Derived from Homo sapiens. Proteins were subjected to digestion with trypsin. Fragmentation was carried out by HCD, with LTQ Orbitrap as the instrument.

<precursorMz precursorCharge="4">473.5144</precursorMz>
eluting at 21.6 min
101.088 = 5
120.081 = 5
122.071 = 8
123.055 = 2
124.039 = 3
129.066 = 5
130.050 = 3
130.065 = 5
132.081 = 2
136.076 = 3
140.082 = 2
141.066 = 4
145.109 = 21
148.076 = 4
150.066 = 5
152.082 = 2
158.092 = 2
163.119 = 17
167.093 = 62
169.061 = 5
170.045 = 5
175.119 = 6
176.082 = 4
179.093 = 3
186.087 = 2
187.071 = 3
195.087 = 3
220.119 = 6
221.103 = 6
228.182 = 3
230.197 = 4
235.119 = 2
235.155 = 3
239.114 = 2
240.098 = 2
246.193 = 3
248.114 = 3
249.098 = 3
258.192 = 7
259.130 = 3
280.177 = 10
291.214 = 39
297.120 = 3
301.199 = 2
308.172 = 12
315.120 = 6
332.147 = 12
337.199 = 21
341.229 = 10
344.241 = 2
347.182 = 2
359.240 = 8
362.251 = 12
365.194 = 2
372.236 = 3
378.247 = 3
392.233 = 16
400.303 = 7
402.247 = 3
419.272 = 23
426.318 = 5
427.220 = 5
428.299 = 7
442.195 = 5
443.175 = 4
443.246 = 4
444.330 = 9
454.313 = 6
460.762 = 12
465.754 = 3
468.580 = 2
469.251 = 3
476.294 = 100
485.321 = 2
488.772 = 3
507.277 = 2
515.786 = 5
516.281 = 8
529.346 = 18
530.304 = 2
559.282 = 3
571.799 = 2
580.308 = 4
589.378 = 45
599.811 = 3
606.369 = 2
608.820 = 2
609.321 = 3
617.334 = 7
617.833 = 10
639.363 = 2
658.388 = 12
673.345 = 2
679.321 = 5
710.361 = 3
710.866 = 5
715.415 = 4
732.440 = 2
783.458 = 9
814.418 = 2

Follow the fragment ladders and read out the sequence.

Taking the precursor at m/z 473.5144 with its charge of 4+, we get a neutral mass of 1890.028 Da.

y ladder from the C-terminus, baseline water + proton = 19.018:
y1 291.214: +272.196 = K(+144.10)
y2 362.251: +71.037 = A
y3 419.272: +57.021 = G
y4 476.294: +57.022 = G
y5 589.378: +113.084 = L/I
y6 783.458: +194.080 = H(+57.02)
Last y ion to whole peptide (MH+): 1107.58 = a gap, not read here

b series, read from the N-terminus, beginning at a proton (1.007):
b1 258.192: +257.185 = L/I with the terminal +144.10
b2 359.240: +101.048 = T
b4 529.346: +170.106 = a gap consistent with A + V, or G + L/I
b5 658.388: +129.042 = E
b6 715.415: +57.027 = G

Joining the ladders at b 715.415 and y 783.458: 393.17 = a gap, not read here

Together the steps give [+144.1021]-LT<gap 170.106>EG<gap 393.17>H[+57.0215]LGGAK[+144.1021], with each open stretch written as its mass. L stands for leucine or isoleucine, which have the same mass.

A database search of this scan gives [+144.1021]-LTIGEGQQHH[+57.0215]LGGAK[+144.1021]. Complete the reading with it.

170.106 Da is IG, whose residues add up to 170.106.
393.17 Da is QQH, whose residues add up to 393.176.
Whole peptide: calculated 1890.032 Da, measured 1890.028.

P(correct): 90%
Peak labels: y(1)+ (291.214); y(2)+ (362.251); y(3)+ (419.272); y(4)+ (476.294); y(5)+ (589.378); y(6)+ (783.458); y(6)++ (392.233); y(7)++ (460.762); y(10)++ (617.334); y(12)++ (710.361); b(1)+ (258.192); b(2)+ (359.240); b(4)+ (529.346); b(5)+ (658.388); b(6)+ (715.415); y(2)-H2O+ (344.241); y(3)-NH3+ (402.247); y(8)-NH3++ (516.281); y(9)-NH3++ (580.308); y(10)-NH3++ (608.820); y(11)-NH3++ (673.345); b(2)-H2O+ (341.229); b(3)-H2O+ (454.313); a(1)+ (230.197); a(3)+ (444.330); int(GA) (129.066); int(GQ-CO) (158.092); int(GE-H2O) (169.061); int(GQ) (186.087); int(GE) (187.071); int(H[+57.0215]L-CO) (280.177); int(H[+57.0215]L) (308.172); int(HH[+57.0215]) (332.147); int(H[+57.0215]LG) (365.194); tag ion (145.109); y(10)-NH3++ isotope (609.321); y(10)++ isotope (617.833); y(12)++ isotope (710.866)